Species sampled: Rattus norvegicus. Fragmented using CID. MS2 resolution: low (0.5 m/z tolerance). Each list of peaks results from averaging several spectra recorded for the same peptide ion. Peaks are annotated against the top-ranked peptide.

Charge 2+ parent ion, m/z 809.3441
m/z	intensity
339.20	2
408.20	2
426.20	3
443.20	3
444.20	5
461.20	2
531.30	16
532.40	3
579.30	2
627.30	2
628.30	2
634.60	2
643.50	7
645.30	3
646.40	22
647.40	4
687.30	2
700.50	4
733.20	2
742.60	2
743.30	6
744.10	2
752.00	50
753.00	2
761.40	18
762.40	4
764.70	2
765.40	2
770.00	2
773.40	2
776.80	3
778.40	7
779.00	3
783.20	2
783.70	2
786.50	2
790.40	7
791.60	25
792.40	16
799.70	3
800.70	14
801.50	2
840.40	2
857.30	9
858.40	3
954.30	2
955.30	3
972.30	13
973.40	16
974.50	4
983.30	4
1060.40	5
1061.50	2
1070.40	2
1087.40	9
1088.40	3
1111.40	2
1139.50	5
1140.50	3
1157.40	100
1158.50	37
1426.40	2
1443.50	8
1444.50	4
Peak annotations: y4 at 531.30, y5 at 646.40, y6 at 761.40, y8 at 973.40, y9 at 1060.40, y10 at 1157.40, y11++ at 643.50, y12++ at 700.50, y13++ at 752.00, b4 at 461.20, b6 at 645.30, b8 at 857.30, b9 at 972.30, b10 at 1087.40, b13 at 1443.50, y6-H2O at 743.30, y10-H2O at 1139.50, b4-H2O at 443.20, b4-NH3 at 444.20, b9-H2O at 954.30, b10-NH3 at 1070.40, y4 M+1 at 532.40, y5 M+1 at 647.40, y6 M+1 at 762.40, y8 M+1 at 974.50, y9 M+1 at 1061.50, b10 M+1 at 1088.40, y10 M+1 at 1158.50, b13 M+1 at 1444.50
Assignment: DCNKPSPDDDIQDR - very strong
PTMs: none | Elemental formula: C63H100N20O28S | Backbone bonds with an ion: 10 of 13 | From protein: Ceruloplasmin (Cp, P13635) | Order taken from the database: P7-D8, I11-D13